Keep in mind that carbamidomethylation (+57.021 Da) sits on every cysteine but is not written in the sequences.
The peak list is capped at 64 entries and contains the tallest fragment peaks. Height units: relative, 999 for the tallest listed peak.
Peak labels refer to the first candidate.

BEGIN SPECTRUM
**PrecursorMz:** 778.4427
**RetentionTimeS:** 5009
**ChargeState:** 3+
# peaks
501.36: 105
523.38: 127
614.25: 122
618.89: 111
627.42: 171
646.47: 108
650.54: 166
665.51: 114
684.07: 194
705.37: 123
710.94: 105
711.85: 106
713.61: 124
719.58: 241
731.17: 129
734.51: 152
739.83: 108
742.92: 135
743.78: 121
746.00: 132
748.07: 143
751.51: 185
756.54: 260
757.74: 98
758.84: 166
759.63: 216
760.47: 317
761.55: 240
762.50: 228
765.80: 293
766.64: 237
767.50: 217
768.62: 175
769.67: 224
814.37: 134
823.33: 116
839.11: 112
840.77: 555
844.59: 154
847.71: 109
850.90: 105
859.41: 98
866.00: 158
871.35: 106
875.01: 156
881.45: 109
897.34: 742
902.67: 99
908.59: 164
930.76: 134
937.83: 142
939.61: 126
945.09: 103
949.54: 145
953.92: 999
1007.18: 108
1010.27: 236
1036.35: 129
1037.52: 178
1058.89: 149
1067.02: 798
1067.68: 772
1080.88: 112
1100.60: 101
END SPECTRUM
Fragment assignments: 646.47 y_6 | 759.63 y_7 +L | 627.42 y_11++ | 684.07 y_12++ +I | 719.58 y_13++ +A | 840.77 y_15++ +LE | 897.34 y_16++ +I | 953.92 y_17++ +L | 1010.27 y_18++ +I | 1067.02 y_19++ +N | 731.17 b_13++ | 844.59 b_15++ +NL | 937.83 b_17++ +AD | 1037.52 b_19++ +TV | 949.54 b_9-H2O
Best candidate: SINILILEAIENHNLADTVLK (confidence 0.99)
Modified residues: none
Elemental formula: C104H177N27O33
Theoretical neutral mass: 2332.3002 Da
Backbone bonds with an ion: 13 of 20
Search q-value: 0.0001
Protein: Mitogen-activated protein kinase kinase kinase 10 (Map3k10, Q66L42)
Residues: 225-245
Organism: Mus musculus
Precursor neutral mass: 2332.306 Da
Order not fixed by the main ion series: S1-I2, L7-E8, E11-H13, A16-D17, T18-V19, L20-K21

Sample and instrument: Species: Mus musculus. Tissue protein extracts separated by SDS-PAGE (65 µg), gel slices digested in-gel with trypsin; phosphopeptides enriched by SCX fractionation and IMAC; LC-MS/MS on LTQ-Velos-Orbitrap. Experimental condition: run type: fraction series; material: brain; extract: whole proteome, in-gel tryptic digest; fraction: 5. Proteins were subjected to digestion with trypsin. Fragmentation | CID. MS2 resolution: low (0.5 m/z tolerance).